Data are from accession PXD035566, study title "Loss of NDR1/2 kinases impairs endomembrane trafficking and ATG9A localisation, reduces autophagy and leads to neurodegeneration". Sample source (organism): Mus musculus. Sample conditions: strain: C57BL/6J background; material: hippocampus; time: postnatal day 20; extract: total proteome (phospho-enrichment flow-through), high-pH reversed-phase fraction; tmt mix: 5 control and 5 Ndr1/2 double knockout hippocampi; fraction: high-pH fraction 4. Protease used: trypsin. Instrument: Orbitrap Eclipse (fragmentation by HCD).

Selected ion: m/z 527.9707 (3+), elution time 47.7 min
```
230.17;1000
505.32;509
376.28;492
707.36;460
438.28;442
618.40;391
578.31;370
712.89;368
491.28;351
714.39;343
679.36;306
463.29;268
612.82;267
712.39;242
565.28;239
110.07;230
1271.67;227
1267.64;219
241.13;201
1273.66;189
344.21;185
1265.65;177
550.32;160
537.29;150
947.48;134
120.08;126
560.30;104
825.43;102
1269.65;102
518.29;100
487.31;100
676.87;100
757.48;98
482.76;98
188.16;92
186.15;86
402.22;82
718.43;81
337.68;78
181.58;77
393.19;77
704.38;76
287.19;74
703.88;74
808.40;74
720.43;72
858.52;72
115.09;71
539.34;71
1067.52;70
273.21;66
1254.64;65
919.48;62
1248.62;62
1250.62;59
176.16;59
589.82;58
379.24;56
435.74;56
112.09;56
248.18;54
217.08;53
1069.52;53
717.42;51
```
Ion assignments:
376.28 → y1
505.32 → y2
618.40 → y3
438.28 → y5^2
287.19 → b1
344.21 → b2
491.28 → b3
578.31 → b4
707.36 → b5
808.40 → b6
482.76 → b7^2
487.31 → y2-H2O
757.48 → y4-NH3
379.24 → y4-NH3^2
858.52 → y5-NH3
560.30 → b4-H2O
947.48 → b7-NH3
463.29 → a3
550.32 → a4
679.36 → a5
217.08 → internal-SE
112.09 → Imm-R-NH3
120.08 → Imm-F
230.17 → cleaved tag
Proposed peptide: (tmt)-GGFSETRIEK(tmt)
Confidence: 99%
Modifications: a TMT 6/10/11-plex tag on the N-terminus and a TMT 6/10/11-plex tag on K10
Chemical formula: C64[13C]8H118N16[15N]2O21
Monoisotopic mass: 1580.8928 Da
Error: -1.6 ppm
Explained intensity: 55%
Bond coverage: 9 of 9
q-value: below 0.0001
From protein: Band 4.1-like protein 1 (Epb41l1, Q9Z2H5)
Protein positions: 815-824
Organism: Mus musculus
Neutral mass: 1580.890 Da
Order not shown by the fragments: none